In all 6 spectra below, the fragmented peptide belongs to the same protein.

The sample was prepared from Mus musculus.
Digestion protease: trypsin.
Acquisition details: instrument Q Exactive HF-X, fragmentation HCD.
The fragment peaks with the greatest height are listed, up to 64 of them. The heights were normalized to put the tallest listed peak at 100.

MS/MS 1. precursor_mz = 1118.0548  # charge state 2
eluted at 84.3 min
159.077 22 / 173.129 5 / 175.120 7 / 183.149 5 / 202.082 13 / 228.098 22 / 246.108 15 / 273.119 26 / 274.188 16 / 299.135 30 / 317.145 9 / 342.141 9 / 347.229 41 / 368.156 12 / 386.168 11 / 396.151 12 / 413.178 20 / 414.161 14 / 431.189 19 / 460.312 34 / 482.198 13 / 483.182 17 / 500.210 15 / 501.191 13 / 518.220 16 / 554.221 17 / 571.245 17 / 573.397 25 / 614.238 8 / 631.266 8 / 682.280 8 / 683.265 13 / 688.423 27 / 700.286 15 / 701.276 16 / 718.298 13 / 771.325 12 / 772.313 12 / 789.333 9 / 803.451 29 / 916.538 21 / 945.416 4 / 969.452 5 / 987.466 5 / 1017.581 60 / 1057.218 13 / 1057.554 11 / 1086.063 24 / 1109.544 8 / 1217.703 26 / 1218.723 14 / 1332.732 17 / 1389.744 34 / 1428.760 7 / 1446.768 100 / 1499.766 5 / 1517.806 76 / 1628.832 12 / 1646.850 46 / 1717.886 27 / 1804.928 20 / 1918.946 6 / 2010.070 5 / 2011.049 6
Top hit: SASANSAEAGGDTVTLDDILSLK
Certainty: near certain
Identified fragments:
- 159.077: b2
- 202.082: int(NS)
- 228.098: b3-H2O
- 246.108: b3
- 273.119: int(SAN)
- 299.135: b4-H2O
- 317.145: b4
- 347.229: y3
- 413.178: b5-H2O
- 414.161: b5-NH3
- 431.189: b5
- 460.312: y4
- 500.210: b6-H2O
- 501.191: b6-NH3
- 518.220: b6
- 571.245: b7-H2O
- 573.397: y5
- 688.423: y6
- 700.286: b8-H2O
- 701.276: b8-NH3
- 718.298: b8
- 771.325: b9-H2O
- 772.313: b9-NH3
- 789.333: b9
- 803.451: y7
- 916.538: y8
- 1017.581: y9
- 1109.544: precursor-NH3^2
- 1217.703: y11
- 1332.732: y12
- 1389.744: y13
- 1428.760: y14-H2O
- 1446.768: y14
- 1517.806: y15
- 1628.832: y16-H2O
- 1646.850: y16
- 1717.886: y17
- 1804.928: y18
- 1918.946: y19

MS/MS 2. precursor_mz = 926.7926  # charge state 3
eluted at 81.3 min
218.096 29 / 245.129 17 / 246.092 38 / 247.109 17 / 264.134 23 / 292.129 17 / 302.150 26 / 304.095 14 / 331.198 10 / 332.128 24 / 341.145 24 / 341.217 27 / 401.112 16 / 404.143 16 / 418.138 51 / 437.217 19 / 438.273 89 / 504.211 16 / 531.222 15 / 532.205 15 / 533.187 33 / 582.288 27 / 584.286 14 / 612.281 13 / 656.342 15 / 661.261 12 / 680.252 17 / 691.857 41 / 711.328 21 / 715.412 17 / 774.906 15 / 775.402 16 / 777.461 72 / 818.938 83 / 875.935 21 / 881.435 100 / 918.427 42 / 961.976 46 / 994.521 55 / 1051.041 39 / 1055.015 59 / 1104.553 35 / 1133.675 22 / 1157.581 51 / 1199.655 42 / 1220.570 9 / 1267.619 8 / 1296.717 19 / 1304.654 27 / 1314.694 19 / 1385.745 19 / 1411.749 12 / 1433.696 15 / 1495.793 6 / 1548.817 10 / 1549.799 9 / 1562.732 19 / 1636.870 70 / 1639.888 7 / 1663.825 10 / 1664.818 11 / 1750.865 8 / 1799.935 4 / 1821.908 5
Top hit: NMGDLFGPFYPQDYAATLPKNPPPK
Certainty: near certain
Identified fragments:
- 218.096: a2
- 246.092: b2
- 302.150: int(FGP)
- 304.095: int(MGD)
- 341.145: int(PQD)
- 341.217: y3
- 401.112: b4-NH3
- 418.138: b4
- 438.273: y4
- 504.211: int(YPQD)
- 531.222: b5
- 661.261: b6-NH3
- 777.461: y7
- 818.938: y15^2
- 1051.041: y19^2
- 1133.675: y11
- 1296.717: y12
- 1411.749: y13
- 1636.870: y15
- 1799.935: y16
Probably mixed in: QYEEFYIGLEGSFGSK (2+), giving b2 292.129, y6 582.288, y7 711.328, y9 881.435, y10 994.521, y11 1157.581, y12 1304.654, y13 1433.696, y14 1562.732

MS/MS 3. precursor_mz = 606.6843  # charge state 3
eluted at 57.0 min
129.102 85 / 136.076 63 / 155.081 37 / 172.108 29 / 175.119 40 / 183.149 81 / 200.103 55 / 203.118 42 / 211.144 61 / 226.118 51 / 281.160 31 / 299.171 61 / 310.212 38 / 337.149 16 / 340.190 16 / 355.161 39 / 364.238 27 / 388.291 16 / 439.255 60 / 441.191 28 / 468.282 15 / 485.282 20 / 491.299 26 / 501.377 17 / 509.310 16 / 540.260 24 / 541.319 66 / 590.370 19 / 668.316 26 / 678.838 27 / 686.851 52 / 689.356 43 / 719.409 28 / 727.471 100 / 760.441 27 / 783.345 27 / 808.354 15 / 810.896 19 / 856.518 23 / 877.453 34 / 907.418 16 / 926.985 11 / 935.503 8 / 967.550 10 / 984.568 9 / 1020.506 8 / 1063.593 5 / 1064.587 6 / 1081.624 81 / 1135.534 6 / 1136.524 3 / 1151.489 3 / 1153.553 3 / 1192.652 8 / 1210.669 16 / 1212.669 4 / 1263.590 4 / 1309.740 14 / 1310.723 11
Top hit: QAVPIVEPQEPEIKLK
Certainty: near certain
Identified fragments:
- 129.102: y1-H2O
- 172.108: a2
- 200.103: b2
- 281.160: b3-H2O
- 299.171: b3
- 310.212: int(VPI)
- 337.149: int(EPQ-H2O)
- 340.190: int(PEI)
- 355.161: int(EPQ)
- 364.238: y6^2
- 388.291: y3
- 439.255: int(PIVE)
- 468.282: int(PEIK)
- 491.299: b5-H2O
- 501.377: y4
- 509.310: b5
- 541.319: y9^2
- 590.370: b6-H2O
- 719.409: b7-H2O
- 727.471: y6
- 760.441: y13^2
- 856.518: y7
- 967.550: y8-NH3
- 984.568: y8
- 1064.587: y9-NH3
- 1081.624: y9
- 1192.652: y10-H2O
- 1210.669: y10
- 1309.740: y11

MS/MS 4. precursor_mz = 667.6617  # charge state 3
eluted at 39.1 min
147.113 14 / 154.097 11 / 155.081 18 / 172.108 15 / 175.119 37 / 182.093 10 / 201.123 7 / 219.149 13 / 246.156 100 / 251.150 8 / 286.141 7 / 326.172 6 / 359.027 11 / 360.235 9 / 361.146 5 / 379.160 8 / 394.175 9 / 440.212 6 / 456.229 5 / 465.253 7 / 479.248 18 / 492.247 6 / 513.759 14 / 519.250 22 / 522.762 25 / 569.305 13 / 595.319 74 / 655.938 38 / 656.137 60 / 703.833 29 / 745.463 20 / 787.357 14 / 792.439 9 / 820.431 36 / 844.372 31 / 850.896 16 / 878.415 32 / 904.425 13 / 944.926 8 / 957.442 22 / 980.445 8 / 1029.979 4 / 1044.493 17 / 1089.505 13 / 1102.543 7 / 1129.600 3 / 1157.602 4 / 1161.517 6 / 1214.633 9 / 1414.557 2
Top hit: (pyro)-QIVRDPGAHSLGHMGTDAR
Certainty: near certain
Identified fragments:
- 155.081: int(PG)
- 175.119: y1
- 201.123: int(SL)
- 246.156: y2
- 394.175: y7^2
- 479.248: b9^2
- 513.759: b10-H2O^2
- 519.250: y5
- 522.762: b10^2
- 595.319: b5
- 703.833: y14^2
- 787.357: y7
- 792.439: a8
- 820.431: b8
- 844.372: y8
- 878.415: b17^2
- 1044.493: y10
- 1157.602: b11
- 1214.633: b12

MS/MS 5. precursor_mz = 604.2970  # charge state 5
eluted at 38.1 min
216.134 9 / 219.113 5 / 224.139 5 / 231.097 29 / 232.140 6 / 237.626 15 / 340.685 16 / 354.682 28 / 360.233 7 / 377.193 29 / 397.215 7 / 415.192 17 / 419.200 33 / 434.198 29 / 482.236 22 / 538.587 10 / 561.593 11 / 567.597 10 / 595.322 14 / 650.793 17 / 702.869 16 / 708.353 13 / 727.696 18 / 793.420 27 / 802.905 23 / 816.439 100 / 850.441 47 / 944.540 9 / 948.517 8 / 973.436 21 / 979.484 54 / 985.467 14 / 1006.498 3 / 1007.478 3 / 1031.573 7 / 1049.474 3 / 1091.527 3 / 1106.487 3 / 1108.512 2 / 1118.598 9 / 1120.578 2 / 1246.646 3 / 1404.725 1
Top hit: RYGPPHEPDGHGLAESAQSSKPSNVMLR
Certainty: near certain
Identified fragments:
- 216.134: int(SK)
- 237.626: b4^2
- 354.682: b6^2
- 377.193: b3
- 415.192: b11^3
- 419.200: b7^2
- 434.198: b12^3
- 538.587: b15^3
- 567.597: b16^3
- 650.793: b12^2
- 702.869: y13^2
- 708.353: b6
- 727.696: y21^3
- 802.905: y15^2
- 816.439: y7
- 850.441: y16-H2O^2
- 944.540: y8
- 1006.498: precursor^3
- 1031.573: y9
- 1049.474: b9
- 1106.487: b10
- 1118.598: y10
- 1246.646: y11
- 1404.725: y13
Probably mixed in: TEEGPTLSYGR (2+), giving b2 231.097, y2 232.140, y4 482.236, y5 595.322, y7 793.420, y9 979.484

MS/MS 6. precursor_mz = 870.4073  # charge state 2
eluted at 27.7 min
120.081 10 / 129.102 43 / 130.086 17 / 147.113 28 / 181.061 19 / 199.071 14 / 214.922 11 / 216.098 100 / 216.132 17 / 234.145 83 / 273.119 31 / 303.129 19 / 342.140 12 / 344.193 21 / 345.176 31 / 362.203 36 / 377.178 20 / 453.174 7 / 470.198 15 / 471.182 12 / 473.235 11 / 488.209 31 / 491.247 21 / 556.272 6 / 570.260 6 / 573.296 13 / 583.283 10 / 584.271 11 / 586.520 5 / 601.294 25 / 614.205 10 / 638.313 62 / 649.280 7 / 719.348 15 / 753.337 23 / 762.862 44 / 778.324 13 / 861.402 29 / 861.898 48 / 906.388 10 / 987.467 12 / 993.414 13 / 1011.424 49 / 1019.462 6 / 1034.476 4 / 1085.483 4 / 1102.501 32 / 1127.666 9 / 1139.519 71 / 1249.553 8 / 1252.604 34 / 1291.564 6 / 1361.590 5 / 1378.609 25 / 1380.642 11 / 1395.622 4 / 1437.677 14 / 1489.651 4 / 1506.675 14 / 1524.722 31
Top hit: SQSGQIKEEDFEQSK
Certainty: near certain
Identified fragments:
- 120.081: imm F
- 129.102: y1-H2O
- 130.086: y1-NH3
- 147.113: y1
- 199.071: b2-NH3
- 216.098: b2
- 216.132: y2-H2O
- 234.145: y2
- 273.119: int(QSG)
- 303.129: b3
- 342.140: b4-H2O
- 344.193: y3-H2O
- 345.176: y3-NH3
- 362.203: y3
- 470.198: b5-H2O
- 471.182: b5-NH3
- 473.235: y4-H2O
- 488.209: b5
- 491.247: y4
- 570.260: y9^2
- 573.296: a6
- 583.283: b6-H2O
- 584.271: b6-NH3
- 601.294: b6
- 638.313: y5
- 719.348: y12^2
- 753.337: y6
- 762.862: y13^2
- 861.402: precursor-H2O^2
- 861.898: precursor-NH3^2
- 987.467: b9
- 993.414: y8-H2O
- 1011.424: y8
- 1085.483: b10-NH3
- 1102.501: b10
- 1139.519: y9
- 1249.553: b11
- 1252.604: y10
- 1361.590: b12-NH3
- 1378.609: b12
- 1437.677: y12
- 1489.651: b13-NH3
- 1506.675: b13
- 1524.722: y13

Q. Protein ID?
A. Transcription factor 20 (Tcf20, Q9EPQ8).